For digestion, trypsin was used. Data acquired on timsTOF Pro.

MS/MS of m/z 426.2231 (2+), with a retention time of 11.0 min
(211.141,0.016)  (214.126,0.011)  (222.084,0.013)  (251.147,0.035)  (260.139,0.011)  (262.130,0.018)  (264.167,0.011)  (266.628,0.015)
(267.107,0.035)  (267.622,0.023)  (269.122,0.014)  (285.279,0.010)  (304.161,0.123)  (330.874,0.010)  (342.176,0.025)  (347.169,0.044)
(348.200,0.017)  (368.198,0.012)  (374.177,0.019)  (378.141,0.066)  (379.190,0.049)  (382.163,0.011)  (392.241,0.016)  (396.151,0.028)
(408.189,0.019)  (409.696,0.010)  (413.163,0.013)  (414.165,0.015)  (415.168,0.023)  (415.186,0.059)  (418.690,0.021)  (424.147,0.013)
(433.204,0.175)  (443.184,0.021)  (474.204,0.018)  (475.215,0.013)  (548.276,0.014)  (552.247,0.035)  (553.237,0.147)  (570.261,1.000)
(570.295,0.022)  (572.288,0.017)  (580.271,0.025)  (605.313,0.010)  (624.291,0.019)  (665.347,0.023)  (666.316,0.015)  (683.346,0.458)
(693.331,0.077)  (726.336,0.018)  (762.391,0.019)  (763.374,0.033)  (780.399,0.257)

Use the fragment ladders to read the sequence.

Neutral mass 850.432 Da (precursor m/z 426.2231, 2+).

The y series is read from the C-terminus and starts from water plus a proton (19.018):
y2 304.161: +285.143 = tentatively E + R, or V + W, order unknown
y3 433.204: +129.043 = E
y4 570.261: +137.057 = H
y5 683.346: +113.085 = L/I
y6 780.399: +97.053 = P
From the last y ion to the whole peptide (MH+): 71.04 = A

Partial sequence: APLHE[285.143]. L is written for L/I.

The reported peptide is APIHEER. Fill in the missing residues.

Gap 285.143 -> ER (285.144)
Peptide mass: 850.430 Da (calculated).

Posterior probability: 0.99
Ion assignments:
mz,ion
304.161,y(2) +ER
433.204,y(3) +E
570.261,y(4) +H
683.346,y(5) +I
342.176,y(5)^2
780.399,y(6) +P
548.276,b(5)
552.247,y(4)-H2O
553.237,y(4)-NH3
666.316,y(5)-NH3
762.391,y(6)-H2O
763.374,y(6)-NH3
264.167,b(3)-H2O
211.141,PI internal
267.107,HE internal
348.200,PIH internal
378.141,HEE-H2O internal
396.151,HEE internal